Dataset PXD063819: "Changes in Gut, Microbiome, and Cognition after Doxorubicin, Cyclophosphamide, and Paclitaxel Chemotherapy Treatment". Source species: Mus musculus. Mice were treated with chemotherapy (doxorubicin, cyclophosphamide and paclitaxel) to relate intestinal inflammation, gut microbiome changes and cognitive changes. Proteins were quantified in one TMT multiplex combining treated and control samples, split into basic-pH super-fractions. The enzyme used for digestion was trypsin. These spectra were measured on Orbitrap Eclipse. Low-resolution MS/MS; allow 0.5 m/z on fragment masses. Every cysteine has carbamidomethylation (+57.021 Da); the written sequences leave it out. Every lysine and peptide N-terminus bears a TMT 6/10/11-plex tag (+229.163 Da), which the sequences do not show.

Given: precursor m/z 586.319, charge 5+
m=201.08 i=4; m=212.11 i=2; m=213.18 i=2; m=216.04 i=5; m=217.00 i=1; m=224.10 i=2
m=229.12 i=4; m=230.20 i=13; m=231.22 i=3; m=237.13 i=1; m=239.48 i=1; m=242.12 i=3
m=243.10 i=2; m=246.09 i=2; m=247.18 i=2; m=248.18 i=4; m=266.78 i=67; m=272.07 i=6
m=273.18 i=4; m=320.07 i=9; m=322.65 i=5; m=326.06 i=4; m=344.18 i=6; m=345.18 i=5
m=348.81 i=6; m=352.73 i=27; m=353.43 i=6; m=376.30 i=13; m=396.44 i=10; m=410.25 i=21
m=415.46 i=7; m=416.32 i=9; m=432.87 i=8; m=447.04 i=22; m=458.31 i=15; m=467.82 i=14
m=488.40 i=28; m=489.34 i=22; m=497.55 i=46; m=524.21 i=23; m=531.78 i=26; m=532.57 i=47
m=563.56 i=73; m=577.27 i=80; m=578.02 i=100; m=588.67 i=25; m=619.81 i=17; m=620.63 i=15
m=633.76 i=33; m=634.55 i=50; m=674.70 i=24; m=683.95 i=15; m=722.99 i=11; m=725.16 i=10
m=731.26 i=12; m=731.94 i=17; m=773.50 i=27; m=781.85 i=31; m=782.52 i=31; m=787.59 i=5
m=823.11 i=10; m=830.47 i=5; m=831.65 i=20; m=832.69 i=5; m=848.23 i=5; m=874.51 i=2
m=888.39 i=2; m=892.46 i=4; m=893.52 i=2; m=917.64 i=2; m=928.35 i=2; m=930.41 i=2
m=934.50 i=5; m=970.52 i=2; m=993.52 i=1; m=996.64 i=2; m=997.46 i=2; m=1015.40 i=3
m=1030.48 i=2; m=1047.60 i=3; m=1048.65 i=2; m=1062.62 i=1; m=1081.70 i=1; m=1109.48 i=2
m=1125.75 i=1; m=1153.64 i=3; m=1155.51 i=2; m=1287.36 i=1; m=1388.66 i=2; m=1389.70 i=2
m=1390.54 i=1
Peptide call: KGFTTCIVTNNWLDDGDKR
Match confidence: near certain
Modifications: only the fixed ones
Elemental formula: C120[13C]12H210N31[15N]3O38S
Calculated mass: 2926.5580 Da
Protein: Bifunctional epoxide hydrolase 2 (Ephx2, P34914)
Position in protein: 115-133
Stretches of unproven order: K1-G2, G16-D17, K18-R19
Annotated peaks:
ion	m/z
b6²⁺	577.27
y2²⁺	266.78
y2	532.57
b5²⁺	497.55
b7²⁺	633.76
y11²⁺	781.85
b5-H2O²⁺ or y10³⁺	488.40
y4²⁺	352.73
b3-H2O or y11-NH3²⁺	773.50
y9²⁺	674.70
y7²⁺	524.21
b4²⁺	447.04
y5²⁺	410.25
y12²⁺	831.65
y6²⁺	467.82
y10²⁺	731.26
b3²⁺	396.44
b9-H2O²⁺	725.16
b11²⁺	848.23
y6	934.50
b2²⁺	322.65
b4	892.46
y7	1047.60
b6	1153.64
b4-H2O	874.51
y7-NH3	1030.48
y7 13C	1048.65
b4 13C	893.52